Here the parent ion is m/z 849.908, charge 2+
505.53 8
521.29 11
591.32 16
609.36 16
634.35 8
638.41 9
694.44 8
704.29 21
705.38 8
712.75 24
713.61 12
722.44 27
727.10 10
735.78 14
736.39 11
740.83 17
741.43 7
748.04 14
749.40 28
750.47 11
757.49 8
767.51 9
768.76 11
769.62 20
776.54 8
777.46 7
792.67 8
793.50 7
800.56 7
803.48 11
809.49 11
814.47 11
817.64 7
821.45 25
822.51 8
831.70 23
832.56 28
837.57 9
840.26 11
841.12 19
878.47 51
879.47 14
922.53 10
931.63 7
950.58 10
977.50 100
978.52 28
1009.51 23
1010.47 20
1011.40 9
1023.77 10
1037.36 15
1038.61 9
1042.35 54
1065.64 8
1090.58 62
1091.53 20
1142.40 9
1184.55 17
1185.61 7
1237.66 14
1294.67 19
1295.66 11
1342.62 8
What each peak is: 521.29 y4; 634.35 y5 +L; 749.40 y6 +D; 878.47 y7 +E; 977.50 y8 +V; 1090.58 y9 +I; 1237.66 y10 +F; 1294.67 y11 +G; 814.47 y14++ +FGE; 609.36 b6; 722.44 b7 +I; 821.45 b8 +V; 950.58 b9 +E; 1065.64 b10 +D; 591.32 b6-H2O; 704.29 b7-H2O; 803.48 b8-H2O; 694.44 a7; 922.53 a9; 841.12 precursor-H2O++; 750.47 y6 iso1; 822.51 b8 iso1; 879.47 y7 iso1; 978.52 y8 iso1; 1091.53 y9 iso1; 1295.66 y11 iso1
ID: AFGEGFIVEDLNEMK - 99%
Molecular formula: C76H115N17O25S | Theoretical neutral mass: 1697.7971 Da | Explained intensity: 53% | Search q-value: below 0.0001 | Precursor neutral mass: 1697.801 Da | Order not shown by the fragments: F2-E4, N12-K15

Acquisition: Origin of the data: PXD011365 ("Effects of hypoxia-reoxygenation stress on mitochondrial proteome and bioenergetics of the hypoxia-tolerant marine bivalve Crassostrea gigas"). Species: Magallana gigas. The sample: material: gill mitochondria; extract: phosphoprotein-enriched mitochondrial proteins. Digest: trypsin. Low-resolution MS/MS; allow 0.5 m/z on fragment masses.